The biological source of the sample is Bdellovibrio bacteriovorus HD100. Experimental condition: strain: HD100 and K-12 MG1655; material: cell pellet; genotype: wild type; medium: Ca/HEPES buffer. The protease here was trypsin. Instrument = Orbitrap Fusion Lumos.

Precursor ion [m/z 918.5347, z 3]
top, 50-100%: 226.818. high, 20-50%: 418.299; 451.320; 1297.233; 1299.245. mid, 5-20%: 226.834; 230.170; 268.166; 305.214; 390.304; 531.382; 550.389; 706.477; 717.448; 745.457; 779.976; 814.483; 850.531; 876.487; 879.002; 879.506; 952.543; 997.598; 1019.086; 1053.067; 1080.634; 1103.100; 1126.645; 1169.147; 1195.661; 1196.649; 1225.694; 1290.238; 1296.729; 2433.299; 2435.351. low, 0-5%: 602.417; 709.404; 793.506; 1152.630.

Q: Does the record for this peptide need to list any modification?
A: Yes, it bears a TMTpro tag on the N-terminus, a TMTpro tag on K9 and a TMTpro tag on K17.

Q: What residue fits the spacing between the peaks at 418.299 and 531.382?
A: The step is 113.083; leucine or isoleucine (L/I) has residue mass 113.084 and matches it.

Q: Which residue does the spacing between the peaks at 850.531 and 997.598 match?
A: They sit 147.067 apart, and that matches phenylalanine (F) (residue mass 147.068).

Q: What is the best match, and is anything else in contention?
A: [TMTpro]-IIADTYVDK[TMTpro]EFGSGVVK[TMTpro]
Estimated confidence: 99%
Also possible: none

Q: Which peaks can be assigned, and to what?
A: 305.214 intact tag | 390.304 a1 | 418.299 b1 | 451.320 y1 | 531.382 b2 | 550.389 y2 | 602.417 b3 | 706.477 y4 | 717.448 b4 | 779.976 y9++ | 793.506 y5 | 814.483 b9++ | 850.531 y6 | 879.002 b10++ | 879.506 b10++ M+1 | 952.543 b11++ | 997.598 y7 | 1019.086 y13++ | 1053.067 b14++ | 1080.634 b7 | 1103.100 y15-H2O++ | 1126.645 y8 | 1195.661 b8